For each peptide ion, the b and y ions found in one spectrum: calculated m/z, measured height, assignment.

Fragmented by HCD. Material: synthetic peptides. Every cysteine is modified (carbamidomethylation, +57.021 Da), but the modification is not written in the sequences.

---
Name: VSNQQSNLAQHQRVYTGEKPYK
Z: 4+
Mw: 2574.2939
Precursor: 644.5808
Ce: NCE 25
ions:
- [187.1077, 2500, "b(2)"]
- [407.2289, 441, "y(3)"]
- [568.9654, 588, "y(14)^3"]
- [644.6744, 1177, "y(16)^3"]
- [673.6851, 4412, "y(17)^3"]
- [684.8671, 588, "y(11)^2"]
- [716.3713, 5000, "y(18)^3"]
- [753.3966, 4558, "y(12)^2"]
- [759.0574, 2354, "y(19)^3"]
- [797.0718, 7354, "y(20)^3"]
- [810.4034, 2354, "b(21)^3"]
- [817.4259, 1471, "y(13)^2"]
- [826.0825, 10000, "y(21)^3"]
- [852.9445, 1030, "y(14)^2"]
- [909.4865, 441, "y(15)^2"]
- [966.5079, 441, "y(16)^2"]
- [1010.0240, 1030, "y(17)^2"]
- [1074.0532, 883, "y(18)^2"]

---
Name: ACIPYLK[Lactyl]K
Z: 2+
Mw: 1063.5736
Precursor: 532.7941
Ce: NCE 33
ions:
- [147.1128, 2009, "y(1)"]
- [347.2289, 2957, "y(2)"]
- [360.7182, 961, "y(5)^2"]
- [460.3130, 1786, "y(3)"]
- [623.3763, 848, "y(4)"]
- [720.4291, 10000, "y(5)"]
- [833.5131, 1815, "y(6)"]

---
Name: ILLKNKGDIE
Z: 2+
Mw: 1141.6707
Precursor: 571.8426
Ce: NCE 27
ions:
- [148.0604, 1300, "y(1)"]
- [227.1754, 6699, "b(2)"]
- [261.1445, 1801, "y(2)"]
- [340.2595, 700, "b(3)"]
- [376.1714, 100, "y(3)"]
- [402.2165, 500, "y(7)^2"]
- [433.1929, 200, "y(4)"]
- [441.7740, 2600, "b(8)^2"]
- [458.7585, 6602, "y(8)^2"]
- [468.3544, 200, "b(4)"]
- [498.3160, 3101, "b(9)^2"]
- [515.3006, 5698, "y(9)^2"]
- [561.2878, 500, "y(5)"]
- [582.3973, 200, "b(5)"]
- [675.3308, 3301, "y(6)"]
- [710.4923, 500, "b(6)"]
- [767.5138, 300, "b(7)"]
- [803.4258, 4800, "y(7)"]
- [882.5407, 3501, "b(8)"]
- [916.5098, 10000, "y(8)"]
- [995.6248, 800, "b(9)"]
- [1029.5939, 1100, "y(9)"]

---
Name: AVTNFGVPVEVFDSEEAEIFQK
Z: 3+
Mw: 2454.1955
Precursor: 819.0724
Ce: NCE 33
ions:
- [147.1128, 3113, "y(1)"]
- [171.1128, 1809, "b(2)"]
- [272.1605, 1265, "b(3)"]
- [275.1714, 2725, "y(2)"]
- [386.2034, 1498, "b(4)"]
- [422.2398, 10000, "y(3)"]
- [533.2719, 2178, "b(5)"]
- [535.3239, 4033, "y(4)"]
- [590.2933, 2827, "b(6)"]
- [664.3665, 3196, "y(5)"]
- [689.3617, 5249, "b(7)"]
- [735.4036, 5215, "y(6)"]
- [786.4145, 717, "b(8)"]
- [864.4462, 5171, "y(7)"]
- [885.4828, 764, "b(9)"]
- [993.4888, 2064, "y(8)"]
- [1014.5255, 1492, "b(10)"]
- [1080.5208, 4844, "y(9)"]
- [1113.5939, 729, "b(11)"]
- [1195.5477, 6250, "y(10)"]
- [1342.6161, 5283, "y(11)"]
- [1441.6846, 1088, "y(12)"]

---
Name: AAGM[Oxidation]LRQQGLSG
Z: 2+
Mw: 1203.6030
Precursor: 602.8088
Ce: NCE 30
ions:
- [143.0815, 3333, "b(2)"]
- [163.0713, 10000, "y(2)"]
- [200.1030, 1666, "b(3)"]
- [276.1554, 1666, "y(3)"]
- [333.1768, 5000, "y(4)"]
- [436.7240, 1666, "b(8)^2"]
- [465.2347, 8335, "b(9)^2"]
- [521.7767, 3333, "b(10)^2"]
- [565.2928, 1666, "b(11)^2"]
- [567.2902, 1666, "y(11)^2"]
- [744.3821, 1666, "b(7)"]
- [745.3951, 5000, "y(7)"]
- [858.4792, 1666, "y(8)"]
- [872.4407, 6665, "b(8)"]
- [929.4622, 10000, "b(9)"]
- [1042.5463, 6665, "b(10)"]
- [1062.5360, 3333, "y(10)"]

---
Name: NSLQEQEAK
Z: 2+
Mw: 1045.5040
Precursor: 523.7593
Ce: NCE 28
ions:
- [147.1128, 1801, "y(1)"]
- [202.0822, 3899, "b(2)"]
- [218.1499, 1700, "y(2)"]
- [315.1663, 2800, "b(3)"]
- [347.1925, 1000, "y(3)"]
- [366.6798, 700, "y(6)^2"]
- [423.2218, 1100, "y(7)^2"]
- [443.2249, 200, "b(4)"]
- [466.7378, 1000, "y(8)^2"]
- [475.2511, 1500, "y(4)"]
- [604.2937, 4900, "y(5)"]
- [732.3522, 10000, "y(6)"]
- [845.4363, 6899, "y(7)"]
- [932.4683, 1100, "y(8)"]

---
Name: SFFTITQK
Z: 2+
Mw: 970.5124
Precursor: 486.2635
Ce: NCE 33
ions:
- [147.1128, 1700, "y(1)"]
- [235.1077, 3799, "b(2)"]
- [275.1714, 1700, "y(2)"]
- [369.2133, 200, "y(6)^2"]
- [376.2191, 5698, "y(3)"]
- [382.1761, 300, "b(3)"]
- [483.2238, 200, "b(4)"]
- [489.3031, 2800, "y(4)"]
- [590.3508, 5498, "y(5)"]
- [737.4192, 10000, "y(6)"]
- [884.4876, 200, "y(7)"]

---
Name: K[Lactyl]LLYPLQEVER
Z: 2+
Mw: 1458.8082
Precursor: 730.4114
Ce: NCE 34
ions:
- [175.1190, 2568, "y(1)"]
- [314.2074, 3738, "b(2)"]
- [403.2299, 453, "y(3)"]
- [427.2915, 4004, "b(3)"]
- [435.7376, 593, "y(7)^2"]
- [517.2693, 169, "y(8)^2"]
- [532.2725, 352, "y(4)"]
- [660.3311, 546, "y(5)"]
- [773.4152, 432, "y(6)"]
- [870.4680, 10000, "y(7)"]
- [1033.5312, 4292, "y(8)"]
- [1146.6154, 5908, "y(9)"]
- [1259.6995, 654, "y(10)"]

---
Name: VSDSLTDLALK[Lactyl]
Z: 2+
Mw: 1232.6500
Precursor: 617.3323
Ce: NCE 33
ions:
- [187.1077, 785, "b(2)"]
- [219.1339, 10000, "y(1)"]
- [302.1347, 388, "b(3)"]
- [332.2180, 6099, "y(2)"]
- [389.1667, 260, "b(4)"]
- [403.2551, 883, "y(3)"]
- [516.3392, 213, "y(4)"]
- [603.2985, 190, "b(6)"]
- [718.3254, 528, "b(7)"]
- [831.4094, 348, "b(8)"]
- [902.4465, 361, "b(9)"]

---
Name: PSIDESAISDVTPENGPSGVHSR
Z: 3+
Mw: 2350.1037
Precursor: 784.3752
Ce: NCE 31
ions:
- [175.1190, 800, "y(1)"]
- [185.0921, 500, "b(2)"]
- [200.1086, 100, "y(3)^2"]
- [262.1510, 1200, "y(2)"]
- [298.1761, 200, "b(3)"]
- [370.1959, 1200, "y(7)^2"]
- [398.7067, 800, "y(8)^2"]
- [399.2099, 2200, "y(3)"]
- [413.2031, 400, "b(4)"]
- [455.7281, 900, "y(9)^2"]
- [498.2783, 500, "y(4)"]
- [520.2494, 500, "y(10)^2"]
- [542.2457, 1000, "b(5)"]
- [555.2997, 1300, "y(5)"]
- [568.7758, 8501, "y(11)^2"]
- [619.2996, 1801, "y(12)^2"]
- [629.2777, 500, "b(6)"]
- [642.3318, 1000, "y(6)"]
- [700.3148, 4399, "b(7)"]
- [726.3473, 200, "y(14)^2"]
- [739.3846, 3799, "y(7)"]
- [769.8633, 300, "y(15)^2"]
- [796.4060, 4299, "y(8)"]
- [813.3989, 1600, "b(8)"]
- [900.4309, 500, "b(9)"]
- [905.4399, 200, "y(18)^2"]
- [910.4490, 4600, "y(9)"]
- [1015.4578, 4399, "b(10)"]
- [1039.4916, 1600, "y(10)"]
- [1114.5262, 800, "b(11)"]
- [1136.5443, 10000, "y(11)"]
- [1215.5740, 500, "b(12)"]
- [1237.5920, 1400, "y(12)"]
- [1336.6604, 200, "y(13)"]
- [1451.6874, 200, "y(14)"]
- [1538.7194, 400, "y(15)"]

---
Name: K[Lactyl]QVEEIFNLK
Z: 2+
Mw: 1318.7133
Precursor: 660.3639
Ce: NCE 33
ions:
- [147.1128, 1638, "y(1)"]
- [260.1969, 1592, "y(2)"]
- [329.1819, 8633, "b(2)"]
- [374.2398, 2625, "y(3)"]
- [428.2504, 2375, "b(3)"]
- [521.3082, 3662, "y(4)"]
- [557.2930, 410, "b(4)"]
- [634.3923, 1893, "y(5)"]
- [686.3356, 564, "b(5)"]
- [763.4349, 2131, "y(6)"]
- [799.4196, 674, "b(6)"]
- [892.4775, 5029, "y(7)"]
- [946.4880, 278, "b(7)"]
- [991.5459, 10000, "y(8)"]
- [1060.5310, 142, "b(8)"]
- [1119.6045, 1613, "y(9)"]

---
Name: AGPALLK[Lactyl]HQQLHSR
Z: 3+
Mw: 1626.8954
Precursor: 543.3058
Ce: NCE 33
ions:
- [129.0659, 1158, "b(2)"]
- [175.1190, 3787, "y(1)"]
- [226.1186, 4014, "b(3)"]
- [262.1510, 1426, "y(2)"]
- [297.1557, 1044, "b(4)"]
- [399.2099, 3252, "y(3)"]
- [453.2386, 5684, "y(7)^2"]
- [512.2939, 1216, "y(4)"]
- [553.2967, 6792, "y(8)^2"]
- [609.8387, 7603, "y(9)^2"]
- [640.3525, 2491, "y(5)"]
- [666.3807, 9458, "y(10)^2"]
- [701.8993, 10000, "y(11)^2"]
- [750.4257, 2161, "y(12)^2"]
- [768.4111, 3052, "y(6)"]
- [778.9364, 2253, "y(13)^2"]
- [905.4700, 5239, "y(7)"]